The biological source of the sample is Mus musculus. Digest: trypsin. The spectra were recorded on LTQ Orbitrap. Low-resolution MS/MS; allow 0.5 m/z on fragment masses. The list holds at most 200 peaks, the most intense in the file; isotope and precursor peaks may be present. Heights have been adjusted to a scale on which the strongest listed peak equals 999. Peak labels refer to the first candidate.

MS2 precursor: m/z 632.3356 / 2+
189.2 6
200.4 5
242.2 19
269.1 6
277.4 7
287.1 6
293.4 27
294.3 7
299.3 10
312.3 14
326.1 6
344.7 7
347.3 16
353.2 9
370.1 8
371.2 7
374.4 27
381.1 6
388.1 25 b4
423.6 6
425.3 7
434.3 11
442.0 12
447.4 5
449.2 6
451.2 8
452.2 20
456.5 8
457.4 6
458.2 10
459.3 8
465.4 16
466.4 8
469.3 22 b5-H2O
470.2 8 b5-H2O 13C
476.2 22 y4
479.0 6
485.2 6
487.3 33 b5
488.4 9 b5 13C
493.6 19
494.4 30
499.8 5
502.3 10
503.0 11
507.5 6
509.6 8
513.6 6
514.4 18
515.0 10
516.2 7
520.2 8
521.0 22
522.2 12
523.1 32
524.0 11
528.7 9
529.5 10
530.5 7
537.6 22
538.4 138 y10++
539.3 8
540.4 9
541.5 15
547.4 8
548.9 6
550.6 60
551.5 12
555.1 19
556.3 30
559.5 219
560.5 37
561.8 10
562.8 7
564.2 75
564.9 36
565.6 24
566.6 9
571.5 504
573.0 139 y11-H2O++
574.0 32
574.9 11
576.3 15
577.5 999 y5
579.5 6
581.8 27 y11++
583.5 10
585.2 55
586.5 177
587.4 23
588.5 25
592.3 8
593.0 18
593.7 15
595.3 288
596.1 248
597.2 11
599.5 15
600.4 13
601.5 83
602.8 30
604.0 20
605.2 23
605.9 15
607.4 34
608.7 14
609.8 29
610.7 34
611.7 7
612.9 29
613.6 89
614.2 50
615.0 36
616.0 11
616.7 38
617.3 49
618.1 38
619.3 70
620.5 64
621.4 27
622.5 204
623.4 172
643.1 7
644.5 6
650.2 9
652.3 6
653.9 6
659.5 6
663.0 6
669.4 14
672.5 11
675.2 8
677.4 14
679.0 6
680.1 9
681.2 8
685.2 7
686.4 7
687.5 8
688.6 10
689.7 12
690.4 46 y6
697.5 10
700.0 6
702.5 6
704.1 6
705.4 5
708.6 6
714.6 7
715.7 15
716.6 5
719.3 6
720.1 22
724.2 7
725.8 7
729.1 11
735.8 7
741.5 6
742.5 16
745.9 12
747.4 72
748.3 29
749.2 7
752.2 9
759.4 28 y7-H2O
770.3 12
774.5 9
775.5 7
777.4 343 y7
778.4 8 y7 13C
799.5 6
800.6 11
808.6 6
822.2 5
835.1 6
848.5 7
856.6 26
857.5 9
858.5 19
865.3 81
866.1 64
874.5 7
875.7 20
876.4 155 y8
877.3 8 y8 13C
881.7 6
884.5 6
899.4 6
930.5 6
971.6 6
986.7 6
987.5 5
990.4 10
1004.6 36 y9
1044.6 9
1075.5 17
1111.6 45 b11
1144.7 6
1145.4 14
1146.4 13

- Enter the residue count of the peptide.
  12 residues in total.

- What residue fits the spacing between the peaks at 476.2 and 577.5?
  The spacing comes out at 101.3. That corresponds to threonine (T), residue mass 101.0.

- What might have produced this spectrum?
  TSAQVSLTEGHK[Label:13C(6)] (confidence 99%)